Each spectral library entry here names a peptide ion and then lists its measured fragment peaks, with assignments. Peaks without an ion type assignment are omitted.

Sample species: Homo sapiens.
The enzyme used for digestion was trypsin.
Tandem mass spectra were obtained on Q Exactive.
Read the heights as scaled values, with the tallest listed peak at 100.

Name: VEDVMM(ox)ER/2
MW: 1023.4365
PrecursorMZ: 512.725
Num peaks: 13
175.119 3 y1
201.123 12 a2
229.118 5 b2
304.158 2 y2
344.145 7 b3
451.195 3 y3
518.241 18 y4-CH4SO
582.239 17 y4
617.309 20 y5-CH4SO
681.307 9 y5
732.333 100 y6-CH4SO
796.331 47 y6
861.382 22 y7-CH4SO
Est. probability: 95%